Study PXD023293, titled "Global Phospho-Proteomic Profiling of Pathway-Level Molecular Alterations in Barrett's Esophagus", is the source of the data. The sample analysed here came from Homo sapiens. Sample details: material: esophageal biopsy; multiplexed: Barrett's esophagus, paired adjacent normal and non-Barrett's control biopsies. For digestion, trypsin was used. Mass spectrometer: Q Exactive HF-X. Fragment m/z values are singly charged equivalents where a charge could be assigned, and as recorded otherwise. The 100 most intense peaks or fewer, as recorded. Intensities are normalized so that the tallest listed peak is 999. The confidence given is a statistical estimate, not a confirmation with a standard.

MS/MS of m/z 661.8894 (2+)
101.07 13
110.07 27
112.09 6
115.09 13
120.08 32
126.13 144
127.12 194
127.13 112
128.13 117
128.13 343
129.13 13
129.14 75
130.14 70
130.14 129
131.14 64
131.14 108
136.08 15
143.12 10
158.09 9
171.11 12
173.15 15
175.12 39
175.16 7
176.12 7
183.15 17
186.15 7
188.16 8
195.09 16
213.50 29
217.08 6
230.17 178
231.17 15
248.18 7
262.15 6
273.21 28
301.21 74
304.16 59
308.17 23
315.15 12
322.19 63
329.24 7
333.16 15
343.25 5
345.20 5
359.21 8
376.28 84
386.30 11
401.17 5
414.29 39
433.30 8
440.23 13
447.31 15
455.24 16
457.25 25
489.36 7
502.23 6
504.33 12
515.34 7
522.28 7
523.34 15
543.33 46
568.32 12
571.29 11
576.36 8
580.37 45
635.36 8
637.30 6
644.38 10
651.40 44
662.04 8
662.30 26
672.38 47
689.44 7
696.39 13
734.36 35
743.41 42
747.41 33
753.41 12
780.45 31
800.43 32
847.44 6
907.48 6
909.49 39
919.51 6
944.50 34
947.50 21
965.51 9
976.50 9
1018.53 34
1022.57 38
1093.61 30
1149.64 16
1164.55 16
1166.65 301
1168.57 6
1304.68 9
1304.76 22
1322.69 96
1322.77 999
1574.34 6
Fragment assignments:
ion	m/z
imm(F)	120.08
tag reporter	126.13
tag reporter	127.12
tag reporter	127.13
tag reporter	128.13
tag reporter	128.13
tag reporter	129.13
tag reporter	129.14
tag reporter	130.14
tag reporter	130.14
tag reporter	131.14
tag reporter	131.14
tag ion	230.17
tag ion+i	231.17
a1	273.21
b1	301.21
y1	376.28
a2	386.30
b2	414.29
a3	515.34
y2	523.34
b3	543.33
y3	580.37
a4	644.38
y4	651.40
b4	672.38
b5	743.41
y5	780.45
b6	800.43
y6	909.49
a7	919.51
b7	947.50
y7	1022.57
precursor	1322.77
Possible sequences:
  [TMT6plex]-ALEEAGFK[TMT6plex], high
Formula: C55[13C]8H101N11[15N]2O17
Monoisotopic mass: 1321.7647 Da
Error: -0.4 ppm
Explained intensity: 71%
Cleavages seen: 7 of 7
Protein match: Calpain-2 catalytic subunit (CAPN2, P17655)
Protein positions: 630-637
Residues the ladder does not order: none